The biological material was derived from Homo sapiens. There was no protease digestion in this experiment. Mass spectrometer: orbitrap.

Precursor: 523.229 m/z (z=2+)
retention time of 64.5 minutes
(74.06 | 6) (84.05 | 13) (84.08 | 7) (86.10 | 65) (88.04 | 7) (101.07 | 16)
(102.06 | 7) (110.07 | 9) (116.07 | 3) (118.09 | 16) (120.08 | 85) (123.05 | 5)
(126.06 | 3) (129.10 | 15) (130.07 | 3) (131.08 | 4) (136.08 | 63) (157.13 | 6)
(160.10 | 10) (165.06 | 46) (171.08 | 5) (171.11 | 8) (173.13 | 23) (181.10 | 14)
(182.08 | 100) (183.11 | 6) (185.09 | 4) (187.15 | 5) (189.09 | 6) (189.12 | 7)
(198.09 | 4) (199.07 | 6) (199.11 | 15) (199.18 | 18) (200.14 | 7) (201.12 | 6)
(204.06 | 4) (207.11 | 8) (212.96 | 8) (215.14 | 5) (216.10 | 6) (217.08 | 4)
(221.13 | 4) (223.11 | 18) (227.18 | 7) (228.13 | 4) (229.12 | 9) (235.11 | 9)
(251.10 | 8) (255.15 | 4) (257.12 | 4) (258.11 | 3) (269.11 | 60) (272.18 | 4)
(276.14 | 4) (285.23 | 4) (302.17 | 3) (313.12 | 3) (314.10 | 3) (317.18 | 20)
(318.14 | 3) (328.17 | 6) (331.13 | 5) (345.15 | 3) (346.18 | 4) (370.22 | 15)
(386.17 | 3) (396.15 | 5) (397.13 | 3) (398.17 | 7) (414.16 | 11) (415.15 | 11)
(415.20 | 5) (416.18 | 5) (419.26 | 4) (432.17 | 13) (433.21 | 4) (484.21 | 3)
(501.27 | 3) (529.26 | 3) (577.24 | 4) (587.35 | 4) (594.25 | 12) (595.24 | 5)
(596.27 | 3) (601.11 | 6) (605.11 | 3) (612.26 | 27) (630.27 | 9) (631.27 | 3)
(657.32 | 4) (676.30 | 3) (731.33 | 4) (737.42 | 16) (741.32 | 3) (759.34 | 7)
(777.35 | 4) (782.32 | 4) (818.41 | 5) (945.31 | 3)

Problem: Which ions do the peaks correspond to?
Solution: y1 +Y at 182.08; y2 +S at 269.11; y3 +F at 416.18; b2 +QS at 216.10; b3 +D at 331.13; b4 +T at 432.17; b6 +PT at 630.27; b7 +F at 777.35; y2-H2O at 251.10; y3-H2O at 398.17; y5-H2O at 596.27; b2-H2O at 198.09; b2-NH3 at 199.07; b3-H2O at 313.12; b3-NH3 at 314.10; b4-H2O at 414.16; b4-NH3 at 415.15; b6-H2O at 612.26; b7-H2O at 759.34; a1 at 101.07; internal TP-CO at 171.11; internal TP-H2O at 181.10; internal DT-CO at 189.09; internal TP at 199.11; internal FS-CO at 207.11; internal DT at 217.08; internal FS at 235.11; internal PTF-H2O at 328.17; internal PTF at 346.18; Imm-T at 74.06; Imm-Q-NH3 at 84.05; Imm-D at 88.04; Imm-F at 120.08; Imm-Y at 136.08

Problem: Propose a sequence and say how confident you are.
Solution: QSDTPTFSY (confidence 99%)

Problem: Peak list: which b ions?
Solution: b2, b3, b4, b6 and b7.